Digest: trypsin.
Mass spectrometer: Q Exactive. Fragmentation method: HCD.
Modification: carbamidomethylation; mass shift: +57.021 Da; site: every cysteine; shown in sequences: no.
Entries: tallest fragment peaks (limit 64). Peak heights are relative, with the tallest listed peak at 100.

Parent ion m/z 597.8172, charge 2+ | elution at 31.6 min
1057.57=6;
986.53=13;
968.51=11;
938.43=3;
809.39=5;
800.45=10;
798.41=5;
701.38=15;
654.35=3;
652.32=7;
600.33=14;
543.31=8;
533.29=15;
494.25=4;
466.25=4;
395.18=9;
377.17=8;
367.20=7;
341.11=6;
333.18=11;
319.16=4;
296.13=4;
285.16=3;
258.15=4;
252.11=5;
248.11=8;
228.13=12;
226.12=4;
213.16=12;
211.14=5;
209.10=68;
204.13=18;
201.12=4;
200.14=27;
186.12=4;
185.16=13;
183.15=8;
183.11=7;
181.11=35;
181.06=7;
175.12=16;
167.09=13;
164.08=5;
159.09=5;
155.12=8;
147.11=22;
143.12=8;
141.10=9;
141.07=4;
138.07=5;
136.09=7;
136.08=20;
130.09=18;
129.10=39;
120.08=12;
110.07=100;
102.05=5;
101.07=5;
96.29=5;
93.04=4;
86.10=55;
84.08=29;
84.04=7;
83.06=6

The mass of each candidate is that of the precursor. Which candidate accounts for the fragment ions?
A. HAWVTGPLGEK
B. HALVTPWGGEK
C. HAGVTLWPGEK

Best fit: A

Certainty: 0.99
Identified fragments: 84.04 [E-H2O immonium]; 84.08 [K-NH3 immonium]; 86.10 [L/I immonium]; 102.05 [E immonium]; 110.07 [H immonium]; 129.10 [y_1-H2O]; 130.09 [y_1-NH3]; 147.11 [y_1]; 159.09 [W immonium]; 181.11 [a_2]; 183.11 [int VT-H2O]; 183.15 [int PL-CO]; 201.12 [int VT]; 209.10 [b_2]; 211.14 [int PL]; 258.15 [y_2-H2O]; 333.18 [y_3]; 377.17 [b_3-H2O]; 395.18 [b_3]; 494.25 [b_4]; 543.31 [y_5]; 600.33 [y_6]; 652.32 [b_6]; 701.38 [y_7]; 800.45 [y_8]; 968.51 [y_9-H2O]; 986.53 [y_9]; 1057.57 [y_10]